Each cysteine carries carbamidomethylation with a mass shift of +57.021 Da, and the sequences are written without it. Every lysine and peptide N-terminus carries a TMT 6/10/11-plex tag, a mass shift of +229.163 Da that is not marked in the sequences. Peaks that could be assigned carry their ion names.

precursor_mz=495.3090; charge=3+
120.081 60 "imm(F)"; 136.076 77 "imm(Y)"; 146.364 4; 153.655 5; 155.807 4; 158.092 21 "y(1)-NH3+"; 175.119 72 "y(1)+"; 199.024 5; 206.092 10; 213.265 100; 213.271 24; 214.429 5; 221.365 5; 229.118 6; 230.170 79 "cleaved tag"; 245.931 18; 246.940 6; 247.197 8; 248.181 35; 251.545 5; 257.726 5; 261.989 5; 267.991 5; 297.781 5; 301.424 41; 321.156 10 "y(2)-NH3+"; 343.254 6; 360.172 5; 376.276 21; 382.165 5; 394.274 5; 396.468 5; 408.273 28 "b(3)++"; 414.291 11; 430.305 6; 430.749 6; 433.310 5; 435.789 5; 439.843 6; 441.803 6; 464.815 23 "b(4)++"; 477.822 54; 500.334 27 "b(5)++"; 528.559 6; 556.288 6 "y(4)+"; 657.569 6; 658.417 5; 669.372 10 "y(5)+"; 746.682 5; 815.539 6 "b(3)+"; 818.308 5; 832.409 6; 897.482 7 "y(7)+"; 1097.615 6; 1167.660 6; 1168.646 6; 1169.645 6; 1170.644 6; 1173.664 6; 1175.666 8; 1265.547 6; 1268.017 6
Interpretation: KVEIAFYR (good, 95%)
Molecular formula: C65[13C]8H116N14[15N]2O16
Calculated mass: 1482.8964 Da
Share of listed intensity explained: 44%
Bonds covered: 5 of 7
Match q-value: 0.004
Protein match: Voltage-gated inwardly rectifying potassium channel KCNH2 (Kcnh2, O35219)
Position in protein: 93-100
Taxon: Mus musculus
Residues the ladder does not order: V2-E3, F6-Y7

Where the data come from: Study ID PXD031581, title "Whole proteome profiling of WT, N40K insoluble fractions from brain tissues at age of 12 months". Organism(s): Mus musculus. Sample details: run type: fraction series; material: hippocampus; time: 12 months of age; extract: RIPA-insoluble fraction (8 M urea, 2% SDS); tmt mix: wild type and N40K transgenic; fraction: 28. Digest: trypsin. Which instrument and fragmentation? Q Exactive HF and HCD.